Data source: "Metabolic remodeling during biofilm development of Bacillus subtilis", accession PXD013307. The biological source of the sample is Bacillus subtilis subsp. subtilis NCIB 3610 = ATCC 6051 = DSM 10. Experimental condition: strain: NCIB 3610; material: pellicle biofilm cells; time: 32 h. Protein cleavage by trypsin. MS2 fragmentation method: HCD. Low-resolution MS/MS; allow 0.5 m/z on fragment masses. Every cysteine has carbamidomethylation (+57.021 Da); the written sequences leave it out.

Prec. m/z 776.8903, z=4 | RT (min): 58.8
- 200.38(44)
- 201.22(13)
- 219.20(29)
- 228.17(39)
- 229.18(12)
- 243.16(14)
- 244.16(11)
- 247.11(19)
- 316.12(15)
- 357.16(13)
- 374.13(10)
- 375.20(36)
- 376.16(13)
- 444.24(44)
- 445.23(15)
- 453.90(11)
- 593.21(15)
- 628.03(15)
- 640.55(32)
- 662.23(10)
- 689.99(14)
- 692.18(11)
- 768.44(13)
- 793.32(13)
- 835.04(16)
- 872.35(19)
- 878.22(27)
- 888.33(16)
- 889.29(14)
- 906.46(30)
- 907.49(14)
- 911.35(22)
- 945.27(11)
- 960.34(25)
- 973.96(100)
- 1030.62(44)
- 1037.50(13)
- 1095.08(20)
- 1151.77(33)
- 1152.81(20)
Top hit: NLFVESLNEIGLSCHHPGGAFYAFPSIK
Probability: 90%
Other contenders: none
PTMs: only the fixed ones | Monoisotopic mass: 3103.5226 Da | Error: +3.1 ppm | Matched intensity: 46% | Cleavages seen: 9 of 27 | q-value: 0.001 | Source protein: Putative aminotransferase YugH (yugH, Q795M6) | Residues: 298-325 | Protein's organism: Bacillus subtilis | Residues whose order the peaks leave open: N1-L2, V4-E5, S6-L7, N8-I10, S13-H16, P17-F24, P25-K28
Explained peaks:
  200.38 a2
  228.17 b2
  243.16 y2-NH3
  357.16 b3-H2O
  375.20 b3
  376.16 b3 isotope
  444.24 y4
  445.23 y4 isotope
  628.03 y12 2+
  835.04 y23 3+
  888.33 y16 2+
  945.27 y17 2+
  973.96 y18 2+
  1151.77 y21 2+